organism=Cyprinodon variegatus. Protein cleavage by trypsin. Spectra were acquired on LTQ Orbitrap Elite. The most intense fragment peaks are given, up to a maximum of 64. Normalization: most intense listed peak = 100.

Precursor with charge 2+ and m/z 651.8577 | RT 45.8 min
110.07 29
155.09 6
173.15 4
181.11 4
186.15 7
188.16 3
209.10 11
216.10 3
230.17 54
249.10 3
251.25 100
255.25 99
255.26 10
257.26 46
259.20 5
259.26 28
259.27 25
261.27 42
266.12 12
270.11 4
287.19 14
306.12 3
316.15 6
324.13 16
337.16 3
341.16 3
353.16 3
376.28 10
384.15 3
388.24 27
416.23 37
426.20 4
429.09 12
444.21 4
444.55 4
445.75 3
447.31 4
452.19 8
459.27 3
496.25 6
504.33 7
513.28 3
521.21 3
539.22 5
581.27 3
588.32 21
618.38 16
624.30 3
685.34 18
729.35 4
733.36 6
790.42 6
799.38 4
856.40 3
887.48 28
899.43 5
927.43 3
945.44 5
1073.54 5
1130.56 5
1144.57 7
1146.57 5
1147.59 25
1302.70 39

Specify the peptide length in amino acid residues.
A total of 9 residues.

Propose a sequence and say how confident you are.
(tmt)-GEPGDNGAK(tmt)
Chance of being right: 0.99
Lower-ranked matches: none close

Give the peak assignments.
[(230.17, "intact tag"), (259.20, "a1"), (270.11, "internal PGD"), (287.19, "b1"), (376.28, "y1"), (384.15, "internal PGDN"), (388.24, "a2"), (416.23, "b2"), (447.31, "y2"), (504.33, "y3"), (513.28, "b3"), (618.38, "y4"), (685.34, "b5"), (790.42, "y6"), (799.38, "b6"), (856.40, "b7"), (887.48, "y7"), (899.43, "a8"), (927.43, "b8"), (1302.70, "precursor")]

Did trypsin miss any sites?
None were missed.

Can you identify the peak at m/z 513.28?
What appears at m/z 513.28 is b3, namely the first 3 residues (GEP), charge 1+.

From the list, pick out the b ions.
b1, b2, b3, b5, b6, b7 and b8.